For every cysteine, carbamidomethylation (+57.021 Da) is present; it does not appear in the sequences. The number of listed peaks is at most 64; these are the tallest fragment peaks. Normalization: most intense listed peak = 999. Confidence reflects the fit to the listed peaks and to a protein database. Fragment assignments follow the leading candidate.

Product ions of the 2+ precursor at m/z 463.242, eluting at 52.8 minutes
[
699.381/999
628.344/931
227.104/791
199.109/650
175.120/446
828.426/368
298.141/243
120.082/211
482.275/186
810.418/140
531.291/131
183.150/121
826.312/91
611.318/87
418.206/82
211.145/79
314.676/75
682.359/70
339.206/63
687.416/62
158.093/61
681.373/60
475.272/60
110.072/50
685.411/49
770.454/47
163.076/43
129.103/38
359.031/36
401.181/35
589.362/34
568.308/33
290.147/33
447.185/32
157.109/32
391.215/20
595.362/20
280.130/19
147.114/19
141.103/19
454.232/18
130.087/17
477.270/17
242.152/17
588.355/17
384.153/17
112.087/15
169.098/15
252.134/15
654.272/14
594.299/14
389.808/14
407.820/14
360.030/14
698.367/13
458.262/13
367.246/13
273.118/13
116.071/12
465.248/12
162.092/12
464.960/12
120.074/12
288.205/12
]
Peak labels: y1 +R at 175.12, y2 +D at 290.15, y3 +Q at 418.21, y4 +L at 531.29, y5 +P at 628.34, y5++ at 314.68, y6 +A at 699.38, y7 +E at 828.43, b2 +PE at 227.10, b3 +A at 298.14, y1-H2O at 157.11, y1-NH3 at 158.09, y2-NH3 at 273.12, y3-NH3 at 401.18, y5-NH3 at 611.32, y6-H2O at 681.37, y6-NH3 at 682.36, y7-H2O at 810.42, b3-H2O at 280.13, a2 at 199.11, internal AP-CO at 141.10, internal AP at 169.10, internal PL-CO at 183.15, internal PL at 211.15, internal LQ at 242.15, internal PLQ at 339.21, internal PLQD at 454.23, immonium R-NH3 at 112.09
Leading candidate: PEAPLQDR
Probability correct: 99%
PTMs: none; Monoisotopic mass: 924.4665 Da; Bond coverage: 7 of 7; From protein: Archaemetzincin-1 (AMZ1, Q400G9); Protein's organism: Homo sapiens; Precursor neutral mass: 924.469 Da; Order taken from the database: none

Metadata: In terms of species, the sample is from Homo sapiens. Ions fragmented via HCD.